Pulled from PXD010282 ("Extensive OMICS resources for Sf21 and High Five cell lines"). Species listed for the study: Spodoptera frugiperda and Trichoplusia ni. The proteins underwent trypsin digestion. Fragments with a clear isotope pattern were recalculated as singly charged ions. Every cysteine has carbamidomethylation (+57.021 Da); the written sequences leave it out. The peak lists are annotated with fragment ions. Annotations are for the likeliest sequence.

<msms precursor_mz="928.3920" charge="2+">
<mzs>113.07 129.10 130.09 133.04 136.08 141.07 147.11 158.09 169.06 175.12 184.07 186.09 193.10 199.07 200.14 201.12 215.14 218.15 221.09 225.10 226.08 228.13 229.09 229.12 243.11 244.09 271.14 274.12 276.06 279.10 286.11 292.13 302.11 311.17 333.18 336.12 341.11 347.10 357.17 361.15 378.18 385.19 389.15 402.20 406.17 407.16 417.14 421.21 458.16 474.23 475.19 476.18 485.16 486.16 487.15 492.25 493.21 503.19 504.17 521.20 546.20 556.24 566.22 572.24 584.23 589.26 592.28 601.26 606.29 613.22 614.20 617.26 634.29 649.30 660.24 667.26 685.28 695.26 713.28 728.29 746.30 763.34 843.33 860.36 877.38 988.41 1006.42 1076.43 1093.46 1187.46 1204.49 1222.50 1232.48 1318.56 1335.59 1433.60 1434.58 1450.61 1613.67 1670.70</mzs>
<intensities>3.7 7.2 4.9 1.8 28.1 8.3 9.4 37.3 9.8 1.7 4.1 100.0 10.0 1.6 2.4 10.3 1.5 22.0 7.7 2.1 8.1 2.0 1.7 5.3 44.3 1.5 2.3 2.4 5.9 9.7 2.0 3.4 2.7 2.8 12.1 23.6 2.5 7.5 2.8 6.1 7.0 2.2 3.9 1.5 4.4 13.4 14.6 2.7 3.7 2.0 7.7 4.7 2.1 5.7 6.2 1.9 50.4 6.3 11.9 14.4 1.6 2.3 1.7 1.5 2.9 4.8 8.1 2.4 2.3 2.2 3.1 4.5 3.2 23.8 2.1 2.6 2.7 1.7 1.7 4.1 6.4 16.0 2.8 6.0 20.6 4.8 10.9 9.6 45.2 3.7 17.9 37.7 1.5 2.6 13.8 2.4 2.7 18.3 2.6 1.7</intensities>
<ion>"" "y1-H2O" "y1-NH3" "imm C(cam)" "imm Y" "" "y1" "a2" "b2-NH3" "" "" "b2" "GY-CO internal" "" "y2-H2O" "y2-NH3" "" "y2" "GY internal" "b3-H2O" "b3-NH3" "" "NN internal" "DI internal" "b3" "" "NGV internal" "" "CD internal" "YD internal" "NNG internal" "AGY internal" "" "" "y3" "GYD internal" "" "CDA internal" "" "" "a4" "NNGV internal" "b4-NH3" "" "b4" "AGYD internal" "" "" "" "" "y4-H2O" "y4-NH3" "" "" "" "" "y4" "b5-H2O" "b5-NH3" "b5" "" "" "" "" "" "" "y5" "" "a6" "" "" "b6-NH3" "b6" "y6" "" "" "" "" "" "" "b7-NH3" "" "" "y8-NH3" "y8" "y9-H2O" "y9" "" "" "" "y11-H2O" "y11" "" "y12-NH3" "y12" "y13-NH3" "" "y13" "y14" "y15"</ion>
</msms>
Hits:
  NAGYDIESENNGVCDAK	0.99
Calculated mass: 1854.7690 Da
Bonds covered: 13 of 16
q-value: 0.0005
Source protein: T-complex protein 1 subunit theta (LOC118276309, A0A2H1VHH7)
Protein positions: 477-493
Species: Spodoptera frugiperda